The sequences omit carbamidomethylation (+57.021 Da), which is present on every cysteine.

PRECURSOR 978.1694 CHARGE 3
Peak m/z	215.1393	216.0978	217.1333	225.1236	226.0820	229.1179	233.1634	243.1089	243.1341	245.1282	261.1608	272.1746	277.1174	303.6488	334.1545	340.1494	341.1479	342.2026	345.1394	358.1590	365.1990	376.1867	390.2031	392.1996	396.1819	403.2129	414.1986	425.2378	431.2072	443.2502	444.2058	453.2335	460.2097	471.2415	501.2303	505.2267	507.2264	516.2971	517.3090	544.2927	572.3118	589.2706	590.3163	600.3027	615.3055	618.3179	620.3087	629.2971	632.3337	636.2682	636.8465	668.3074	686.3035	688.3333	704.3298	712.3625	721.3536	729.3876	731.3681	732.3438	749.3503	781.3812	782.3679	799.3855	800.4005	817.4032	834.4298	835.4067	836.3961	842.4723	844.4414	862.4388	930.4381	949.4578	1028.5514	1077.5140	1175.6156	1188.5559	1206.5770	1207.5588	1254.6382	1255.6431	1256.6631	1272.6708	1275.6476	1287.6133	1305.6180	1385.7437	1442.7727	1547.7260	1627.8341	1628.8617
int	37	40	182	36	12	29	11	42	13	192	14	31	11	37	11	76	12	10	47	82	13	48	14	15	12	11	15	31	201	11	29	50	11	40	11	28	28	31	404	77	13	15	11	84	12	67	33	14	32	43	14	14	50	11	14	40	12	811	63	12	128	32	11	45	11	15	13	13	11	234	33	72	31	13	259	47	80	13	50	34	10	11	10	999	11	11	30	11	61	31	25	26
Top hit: ELDLFMISQEVGQGLPFWLPDGATIR, probability 0.99
Chemical formula: C135H206N32O39S | Monoisotopic mass: 2931.4841 Da | Backbone bonds with an ion: 19 of 25 | Protein match: Threonine--tRNA ligase (thrS, Q8DT12) | Location: 249-274 | Observed mass: 2931.486 Da | Order taken from the database: E1-L2, G12-Q13, G22-R26
Peak annotations:
- y5, 517.3090
- y6 +D, 632.3337
- y7 +P, 729.3876
- y7²⁺, 365.1990
- y8 +L, 842.4723
- y9 +W, 1028.5514
- y10 +F, 1175.6156
- y11 +P, 1272.6708
- y11²⁺, 636.8465
- y12 +L, 1385.7437
- y13 +G, 1442.7727
- y15 +GQ, 1627.8341
- b2 +EL, 243.1341
- b3 +D, 358.1590
- b4 +L, 471.2415
- b5 +F, 618.3179
- b6 +M, 749.3503
- b7 +I, 862.4388
- b8 +S, 949.4578
- b9 +Q, 1077.5140
- b10 +E, 1206.5770
- b11 +V, 1305.6180
- b14 +GQG, 1547.7260
- y6-NH3, 615.3055
- y7-NH3, 712.3625
- y11-H2O, 1254.6382
- y11-NH3, 1255.6431
- b2-H2O, 225.1236
- b3-H2O, 340.1494
- b4-H2O, 453.2335
- b5-H2O, 600.3027
- b7-H2O, 844.4414
- b10-H2O, 1188.5559
- b11-H2O, 1287.6133
- a2, 215.1393
- a4, 443.2502
- a5, 590.3163
- a6, 721.3536
- SQ internal, 216.0978
- PF-CO internal, 217.1333
- LD internal, 229.1179
- LF-CO internal, 233.1634
- GQG internal, 243.1089
- PF internal, 245.1282
- LF internal, 261.1608
- FW internal, 334.1545
- LDL internal, 342.2026
- SQE internal, 345.1394
- DLF internal, 376.1867
- LFM internal, 392.1996
- QEVG internal, 414.1986
- PFW internal, 431.2072
- SQEV internal, 444.2058
- DLFM internal, 507.2264
- LPFW internal, 544.2927

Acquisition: This sample is of Streptococcus mutans serotype C origin. The protein sample was treated with trypsin for digestion. Spectra were acquired on Q Exactive HF.